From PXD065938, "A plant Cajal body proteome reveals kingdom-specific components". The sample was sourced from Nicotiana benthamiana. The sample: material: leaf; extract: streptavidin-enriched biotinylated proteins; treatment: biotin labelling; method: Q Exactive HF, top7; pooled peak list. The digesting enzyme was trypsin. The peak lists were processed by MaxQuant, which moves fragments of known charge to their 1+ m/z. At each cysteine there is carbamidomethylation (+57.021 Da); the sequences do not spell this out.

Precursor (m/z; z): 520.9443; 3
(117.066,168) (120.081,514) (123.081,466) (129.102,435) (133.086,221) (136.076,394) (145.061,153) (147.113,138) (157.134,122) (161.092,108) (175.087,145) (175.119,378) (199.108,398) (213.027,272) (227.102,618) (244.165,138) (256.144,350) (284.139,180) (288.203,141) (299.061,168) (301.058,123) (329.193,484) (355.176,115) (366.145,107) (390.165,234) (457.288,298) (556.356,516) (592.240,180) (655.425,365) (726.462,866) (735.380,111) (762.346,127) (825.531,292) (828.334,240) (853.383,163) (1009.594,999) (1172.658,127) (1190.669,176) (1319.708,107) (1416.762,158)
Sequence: GSPEYW(+15.99)VAVVKPGR
Estimated confidence: 70%
Precursor neutral mass: 1559.811 Da
Ions assigned: 175.119 (y1) | 329.193 (y3) | 457.288 (y4) | 556.356 (y5) | 655.425 (y6) | 726.462 (y7) | 825.531 (y8) | 1190.669 (y10) | 1319.708 (y11) | 1416.762 (y12) | 145.061 (b2) | 117.066 (a2) | 390.165 (internal PEY) | 592.240 (internal PEYW(+15.99)) | 762.346 (internal PEYW(+15.99)VA) | 136.076 (Y immonium)